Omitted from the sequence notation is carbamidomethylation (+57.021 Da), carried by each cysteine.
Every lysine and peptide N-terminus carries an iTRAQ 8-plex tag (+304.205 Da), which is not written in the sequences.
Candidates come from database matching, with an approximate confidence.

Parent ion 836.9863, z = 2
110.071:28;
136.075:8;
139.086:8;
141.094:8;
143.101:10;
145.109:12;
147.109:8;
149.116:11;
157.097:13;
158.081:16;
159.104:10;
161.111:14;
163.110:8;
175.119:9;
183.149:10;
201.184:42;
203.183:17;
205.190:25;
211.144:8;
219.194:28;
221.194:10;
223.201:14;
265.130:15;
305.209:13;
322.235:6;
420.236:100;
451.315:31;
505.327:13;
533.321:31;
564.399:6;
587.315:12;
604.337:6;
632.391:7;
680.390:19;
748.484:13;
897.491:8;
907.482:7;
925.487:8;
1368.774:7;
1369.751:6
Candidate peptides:
1. DIFTGSPSLK: very high, 99%
Mods: only the fixed ones; Chemical formula: C62[13C]14H125N17[15N]2O22; Precursor error: -4.6 ppm; Backbone bonds with an ion: 6 of 9; Taxon: Phaeodactylum tricornutum; Precursor neutral mass: 1671.958 Da
Peaks accounted for:
110.071:28 <unassigned>;
136.075:8 <unassigned>;
139.086:8 <unassigned>;
141.094:8 <unassigned>;
143.101:10 <unassigned>;
145.109:12 <unassigned>;
147.109:8 <unassigned>;
149.116:11 <unassigned>;
157.097:13 <unassigned>;
158.081:16 <unassigned>;
159.104:10 <unassigned>;
161.111:14 <unassigned>;
163.110:8 <unassigned>;
175.119:9 <unassigned>;
183.149:10 <unassigned>;
201.184:42 <unassigned>;
203.183:17 <unassigned>;
205.190:25 <unassigned>;
211.144:8 <unassigned>;
219.194:28 <unassigned>;
221.194:10 <unassigned>;
223.201:14 <unassigned>;
265.130:15 <unassigned>;
305.209:13 <cleaved tag>;
322.235:6 <unassigned>;
420.236:100 <b1>;
451.315:31 <y1>;
505.327:13 <a2>;
533.321:31 <b2>;
564.399:6 <y2>;
587.315:12 <unassigned>;
604.337:6 <unassigned>;
632.391:7 <unassigned>;
680.390:19 <b3>;
748.484:13 <y4>;
897.491:8 <a6>;
907.482:7 <b6-18>;
925.487:8 <b6>;
1368.774:7 <unassigned>;
1369.751:6 <unassigned>

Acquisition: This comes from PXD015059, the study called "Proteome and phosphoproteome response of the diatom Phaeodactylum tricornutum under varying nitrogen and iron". The sample was obtained from Phaeodactylum tricornutum. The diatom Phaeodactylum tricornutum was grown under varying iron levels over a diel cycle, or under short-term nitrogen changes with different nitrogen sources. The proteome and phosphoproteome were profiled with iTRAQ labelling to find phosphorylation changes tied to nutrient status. Conditions of this sample: material: cells. Protein digestion was performed with trypsin. MS used: LTQ Orbitrap Velos.